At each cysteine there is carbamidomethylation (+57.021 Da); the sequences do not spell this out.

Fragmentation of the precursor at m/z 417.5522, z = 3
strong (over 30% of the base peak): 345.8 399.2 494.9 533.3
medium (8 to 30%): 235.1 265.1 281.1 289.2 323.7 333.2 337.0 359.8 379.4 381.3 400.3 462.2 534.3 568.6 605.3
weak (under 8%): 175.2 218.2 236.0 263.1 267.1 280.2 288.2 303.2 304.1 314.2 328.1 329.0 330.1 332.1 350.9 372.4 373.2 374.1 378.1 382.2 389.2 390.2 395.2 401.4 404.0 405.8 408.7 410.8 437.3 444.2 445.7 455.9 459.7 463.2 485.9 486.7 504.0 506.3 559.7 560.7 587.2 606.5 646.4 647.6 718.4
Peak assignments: a2 235.1 | b2 263.1 | y5²⁺ 323.7 | y2 333.2 | b6²⁺ 359.8 | b3 378.1 | y9³⁺ 379.4 | b7²⁺ 395.2 | y7²⁺ 437.3 | y3-H2O 444.2 | y3 462.2 | y3 M+1 463.2 | y8²⁺ 494.9 | b4 506.3 | y4 533.3 | y4 M+1 534.3 | y9²⁺ 568.6 | b5 605.3 | b5 M+1 606.5 | y5 646.4 | y5 M+1 647.6 | b6 718.4
First choice: N(deam)FDKVLAEWK
Estimated confidence: 99%
PTMs: deamidation on N1; Elemental formula: C59H87N13O17; Calculated mass: 1249.6343 Da; Error: +0.4 ppm; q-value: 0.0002; Order not shown by the fragments: W9-K10

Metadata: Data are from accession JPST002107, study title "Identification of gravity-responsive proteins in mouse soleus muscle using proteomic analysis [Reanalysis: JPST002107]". Taxon: Mus musculus. Experimental condition: strain: C57BL/6J; material: soleus muscle; treatment: hindlimb unloading. Enzyme: trypsin. Instrument used: LTQ Orbitrap Elite. Fragment m/z values are accurate only to about 0.5.